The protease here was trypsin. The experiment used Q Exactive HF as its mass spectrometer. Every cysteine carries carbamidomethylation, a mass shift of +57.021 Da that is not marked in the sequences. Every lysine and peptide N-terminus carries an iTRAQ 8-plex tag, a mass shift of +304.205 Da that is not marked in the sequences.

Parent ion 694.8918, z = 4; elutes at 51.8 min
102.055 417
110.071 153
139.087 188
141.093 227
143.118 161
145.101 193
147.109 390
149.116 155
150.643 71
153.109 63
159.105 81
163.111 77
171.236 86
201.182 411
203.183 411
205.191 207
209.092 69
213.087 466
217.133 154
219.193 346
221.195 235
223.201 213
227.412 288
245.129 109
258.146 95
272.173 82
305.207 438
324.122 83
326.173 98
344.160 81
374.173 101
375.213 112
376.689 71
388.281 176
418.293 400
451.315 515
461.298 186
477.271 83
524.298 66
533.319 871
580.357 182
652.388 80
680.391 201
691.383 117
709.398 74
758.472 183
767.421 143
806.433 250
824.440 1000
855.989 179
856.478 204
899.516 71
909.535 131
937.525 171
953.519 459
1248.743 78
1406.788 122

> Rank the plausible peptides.
LDFSGIEPDIKPFEEK
ID confidence: 0.99

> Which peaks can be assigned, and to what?
102.055 (immonium E), 213.087 (internal PD), 217.133 (internal PF-CO), 245.129 (internal PF), 258.146 (internal SGI), 418.293 (b1), 451.315 (y1), 533.319 (b2), 580.357 (y2), 652.388 (a3), 680.391 (b3), 691.383 (y3-H2O), 709.398 (y3), 758.472 (internal PDIK), 767.421 (b4), 806.433 (b5-H2O), 824.440 (b5), 855.989 (y9++), 909.535 (a6), 937.525 (b6), 953.519 (y5)

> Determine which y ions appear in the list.
y1, y2, y3, y5 and y9.

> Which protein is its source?
Dedicator of cytokinesis 11 (DOCK11, A0A452G056), residues 347 to 362.

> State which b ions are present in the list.
b1, b2, b3, b4, b5 and b6.